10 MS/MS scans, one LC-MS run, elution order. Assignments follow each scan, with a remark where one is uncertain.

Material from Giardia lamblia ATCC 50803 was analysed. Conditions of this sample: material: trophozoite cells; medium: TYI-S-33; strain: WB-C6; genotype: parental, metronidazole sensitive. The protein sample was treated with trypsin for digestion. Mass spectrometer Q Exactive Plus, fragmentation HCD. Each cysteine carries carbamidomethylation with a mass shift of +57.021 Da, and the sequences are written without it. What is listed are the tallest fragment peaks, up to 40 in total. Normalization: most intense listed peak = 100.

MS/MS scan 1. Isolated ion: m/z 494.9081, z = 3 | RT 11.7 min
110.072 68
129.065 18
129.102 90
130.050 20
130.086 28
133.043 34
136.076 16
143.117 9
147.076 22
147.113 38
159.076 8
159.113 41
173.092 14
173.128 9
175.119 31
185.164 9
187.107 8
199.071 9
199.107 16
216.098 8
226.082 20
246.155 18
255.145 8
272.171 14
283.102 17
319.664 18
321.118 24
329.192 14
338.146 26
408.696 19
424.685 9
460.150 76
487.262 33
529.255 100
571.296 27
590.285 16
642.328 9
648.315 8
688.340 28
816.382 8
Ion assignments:
m/z 175.119: y1+ +R
m/z 272.171: y2+ +P
m/z 571.296: y5+ +NAN
m/z 642.328: y6+ +A
m/z 255.145: y2-NH3+
m/z 110.072: imm. H
Best candidate: KADHEM(+15.99)LANANPR
Probability correct: 85%
Could also be: none found
Monoisotopic mass: 1481.7045 Da; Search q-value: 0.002; Taxon: Giardia intestinalis

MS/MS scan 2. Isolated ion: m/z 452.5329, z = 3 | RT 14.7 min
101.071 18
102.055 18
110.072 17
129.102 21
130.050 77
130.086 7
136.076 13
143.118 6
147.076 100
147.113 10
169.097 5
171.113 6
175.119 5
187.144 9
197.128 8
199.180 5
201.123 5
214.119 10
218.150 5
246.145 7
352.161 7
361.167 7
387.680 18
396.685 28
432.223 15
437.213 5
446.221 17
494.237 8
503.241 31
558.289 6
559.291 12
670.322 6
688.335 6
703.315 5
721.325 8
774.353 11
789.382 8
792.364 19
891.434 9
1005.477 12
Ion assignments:
m/z 147.113: y1+ +K
m/z 129.102: y1-H2O+
m/z 130.086: y1-NH3+
m/z 101.071: imm. Q
m/z 110.072: imm. H
Best candidate: HADHMQMGVSDK
Probability correct: 55%
Could also be: none found

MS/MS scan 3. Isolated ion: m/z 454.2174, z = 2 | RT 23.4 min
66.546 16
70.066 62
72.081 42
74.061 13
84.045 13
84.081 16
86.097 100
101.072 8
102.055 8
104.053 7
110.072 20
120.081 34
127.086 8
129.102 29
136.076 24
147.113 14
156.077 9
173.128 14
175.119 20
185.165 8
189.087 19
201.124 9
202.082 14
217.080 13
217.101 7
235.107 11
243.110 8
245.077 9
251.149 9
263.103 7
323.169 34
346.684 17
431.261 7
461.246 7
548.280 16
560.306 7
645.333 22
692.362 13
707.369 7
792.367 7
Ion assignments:
m/z 175.119: y1+ +R
m/z 461.246: y4+ +QTG
m/z 548.280: y5+ +S
m/z 645.333: y6+ +P
m/z 323.169: y6++
m/z 263.103: b2+ +FD
m/z 235.107: a2+
m/z 70.066: imm. P
m/z 74.061: imm. T
m/z 84.045: imm. Q-NH3
m/z 101.072: imm. Q
m/z 120.081: imm. F
Best candidate: FDPSQTGR
Probability correct: 75%
Could also be: none found

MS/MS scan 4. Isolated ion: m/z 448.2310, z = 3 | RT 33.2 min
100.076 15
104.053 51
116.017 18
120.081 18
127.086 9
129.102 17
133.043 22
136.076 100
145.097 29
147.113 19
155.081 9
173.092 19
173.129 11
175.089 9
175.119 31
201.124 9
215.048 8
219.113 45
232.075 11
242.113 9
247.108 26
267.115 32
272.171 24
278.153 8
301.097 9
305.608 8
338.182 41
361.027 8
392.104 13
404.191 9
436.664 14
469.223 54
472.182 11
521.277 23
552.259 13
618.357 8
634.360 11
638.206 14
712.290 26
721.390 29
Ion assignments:
m/z 147.113: y1+ +K
m/z 201.124: b2+ +IS
m/z 338.182: b3+ +H
m/z 469.223: b4+ +M
m/z 129.102: y1-H2O+
m/z 173.129: a2+
m/z 104.053: imm. M
Best candidate: ISHMGKDTTQPK
Probability correct: 25%
Could also be: none found

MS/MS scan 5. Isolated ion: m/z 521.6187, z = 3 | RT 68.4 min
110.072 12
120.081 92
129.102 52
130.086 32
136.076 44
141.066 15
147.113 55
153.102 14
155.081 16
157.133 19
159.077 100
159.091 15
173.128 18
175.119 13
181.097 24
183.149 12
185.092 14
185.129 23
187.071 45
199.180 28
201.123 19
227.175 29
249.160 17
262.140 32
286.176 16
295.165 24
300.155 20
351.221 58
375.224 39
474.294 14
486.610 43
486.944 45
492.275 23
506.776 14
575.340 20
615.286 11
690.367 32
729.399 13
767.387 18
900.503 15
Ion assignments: nothing assigned
Best candidate: no reliable match

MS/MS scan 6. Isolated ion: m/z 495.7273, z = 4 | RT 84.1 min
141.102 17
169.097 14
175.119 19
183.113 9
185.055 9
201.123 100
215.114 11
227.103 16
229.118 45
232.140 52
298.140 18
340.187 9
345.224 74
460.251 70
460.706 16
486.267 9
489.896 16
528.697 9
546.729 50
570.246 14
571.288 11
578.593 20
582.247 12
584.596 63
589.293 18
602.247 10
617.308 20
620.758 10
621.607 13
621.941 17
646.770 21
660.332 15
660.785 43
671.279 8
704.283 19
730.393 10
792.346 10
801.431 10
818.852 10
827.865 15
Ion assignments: nothing assigned
Best candidate: unidentified

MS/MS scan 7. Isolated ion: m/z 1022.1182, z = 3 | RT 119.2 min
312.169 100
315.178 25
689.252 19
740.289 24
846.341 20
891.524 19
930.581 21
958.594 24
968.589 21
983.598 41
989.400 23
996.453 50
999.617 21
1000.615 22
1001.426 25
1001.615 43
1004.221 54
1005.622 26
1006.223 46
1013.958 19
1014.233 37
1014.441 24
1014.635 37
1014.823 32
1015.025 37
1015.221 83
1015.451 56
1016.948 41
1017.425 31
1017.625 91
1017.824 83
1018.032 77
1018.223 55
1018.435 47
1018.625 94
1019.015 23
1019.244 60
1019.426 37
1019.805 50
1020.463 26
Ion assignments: nothing assigned
Best candidate: none found

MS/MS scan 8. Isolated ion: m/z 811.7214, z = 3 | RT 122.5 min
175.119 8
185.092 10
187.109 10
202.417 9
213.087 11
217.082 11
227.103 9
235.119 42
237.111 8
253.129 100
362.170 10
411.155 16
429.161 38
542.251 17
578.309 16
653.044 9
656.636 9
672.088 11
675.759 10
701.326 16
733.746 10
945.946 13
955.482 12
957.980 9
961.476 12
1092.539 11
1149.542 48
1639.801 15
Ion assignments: nothing assigned
Best candidate: unknown

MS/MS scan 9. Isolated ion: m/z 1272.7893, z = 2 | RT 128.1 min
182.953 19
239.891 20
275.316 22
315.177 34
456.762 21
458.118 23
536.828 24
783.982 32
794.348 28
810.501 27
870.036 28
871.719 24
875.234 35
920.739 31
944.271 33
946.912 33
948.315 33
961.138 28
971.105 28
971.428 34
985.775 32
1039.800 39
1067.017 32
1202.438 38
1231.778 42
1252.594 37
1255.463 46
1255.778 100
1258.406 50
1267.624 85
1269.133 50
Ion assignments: nothing assigned
Best candidate: no peptide assigned

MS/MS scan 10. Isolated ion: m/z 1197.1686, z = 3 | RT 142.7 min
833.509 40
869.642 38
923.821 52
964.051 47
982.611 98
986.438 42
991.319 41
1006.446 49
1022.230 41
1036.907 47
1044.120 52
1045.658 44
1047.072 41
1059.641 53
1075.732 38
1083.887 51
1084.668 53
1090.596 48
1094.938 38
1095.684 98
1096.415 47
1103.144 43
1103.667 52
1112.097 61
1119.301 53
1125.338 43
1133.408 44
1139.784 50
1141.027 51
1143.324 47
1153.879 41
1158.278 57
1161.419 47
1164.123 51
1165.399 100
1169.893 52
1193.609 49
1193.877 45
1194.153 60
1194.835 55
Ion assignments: nothing assigned
Best candidate: unidentified